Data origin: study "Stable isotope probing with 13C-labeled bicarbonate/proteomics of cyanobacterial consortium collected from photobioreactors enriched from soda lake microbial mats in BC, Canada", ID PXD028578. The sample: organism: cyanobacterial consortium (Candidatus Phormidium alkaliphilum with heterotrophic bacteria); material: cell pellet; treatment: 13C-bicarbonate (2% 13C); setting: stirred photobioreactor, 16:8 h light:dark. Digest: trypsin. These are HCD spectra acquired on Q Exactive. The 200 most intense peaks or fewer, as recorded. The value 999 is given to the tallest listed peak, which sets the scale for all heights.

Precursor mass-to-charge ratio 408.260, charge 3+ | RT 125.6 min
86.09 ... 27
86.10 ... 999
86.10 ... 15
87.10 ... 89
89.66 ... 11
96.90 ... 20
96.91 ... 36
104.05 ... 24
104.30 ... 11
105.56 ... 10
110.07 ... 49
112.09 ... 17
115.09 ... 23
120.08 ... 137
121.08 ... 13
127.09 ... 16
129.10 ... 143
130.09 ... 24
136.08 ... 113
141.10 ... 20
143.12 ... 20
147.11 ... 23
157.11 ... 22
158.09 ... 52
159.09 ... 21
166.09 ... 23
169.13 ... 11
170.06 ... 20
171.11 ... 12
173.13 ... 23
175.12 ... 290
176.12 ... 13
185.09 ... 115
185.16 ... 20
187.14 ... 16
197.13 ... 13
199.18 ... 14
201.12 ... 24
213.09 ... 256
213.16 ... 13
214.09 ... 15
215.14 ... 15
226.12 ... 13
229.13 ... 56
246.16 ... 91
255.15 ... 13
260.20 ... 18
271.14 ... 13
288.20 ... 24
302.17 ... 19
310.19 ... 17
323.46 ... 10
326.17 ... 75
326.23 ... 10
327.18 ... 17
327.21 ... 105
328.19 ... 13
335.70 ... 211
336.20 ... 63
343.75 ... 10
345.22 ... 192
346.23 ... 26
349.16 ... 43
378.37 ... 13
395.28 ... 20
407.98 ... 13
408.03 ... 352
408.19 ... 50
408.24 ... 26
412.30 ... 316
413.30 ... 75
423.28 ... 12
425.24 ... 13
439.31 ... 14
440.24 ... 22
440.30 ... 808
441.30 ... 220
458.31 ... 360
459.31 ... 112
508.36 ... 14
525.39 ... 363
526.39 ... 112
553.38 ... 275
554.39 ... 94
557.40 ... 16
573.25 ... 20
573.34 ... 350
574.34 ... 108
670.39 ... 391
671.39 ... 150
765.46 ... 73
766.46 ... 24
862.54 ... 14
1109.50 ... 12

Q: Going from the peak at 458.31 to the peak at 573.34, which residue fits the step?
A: Difference 115.03, in line with aspartate (D) (residue mass 115.03).

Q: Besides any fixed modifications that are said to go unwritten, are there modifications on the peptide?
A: The answer is no.

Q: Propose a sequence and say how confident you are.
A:
1. RVALIPDIVAR (confident, 99%)

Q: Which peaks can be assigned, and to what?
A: imm(L/I) (86.10) | imm(L/I) iso1 (87.10) | imm(R-17) (112.09) | int(VA-28) (143.12) | y1-18 (157.11) | y1-17 (158.09) | int(VA) (171.11) | y1 (175.12) | y1 iso1 (176.12) | int(PD-28) (185.09) | int(IV-28) (185.16) | int(PD) (213.09) | int(IV) (213.16) | int(PD) iso1 (214.09) | y2-17 (229.13) | y2 (246.16) | b3-17 (310.19) | int(IPD) (326.17) | int(IPD) iso1 (327.18) | b3 (327.21) | y6^2+ (335.70) | y6^2+ iso1 (336.20) | y3 (345.22) | y3 iso1 (346.23) | a4 (412.30) | a4 iso1 (413.30) | int(PDIV) (425.24) | b4 (440.30) | b4 iso1 (441.30) | y4 (458.31) | y4 iso1 (459.31) | a5 (525.39) | a5 iso1 (526.39) | b5 (553.38) | b5 iso1 (554.39) | y5 (573.34) | y5 iso1 (574.34) | y6 (670.39) | y6 iso1 (671.39) | b7 (765.46) | b7 iso1 (766.46)

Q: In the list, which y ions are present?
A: y1, y2, y3, y4, y5 and y6.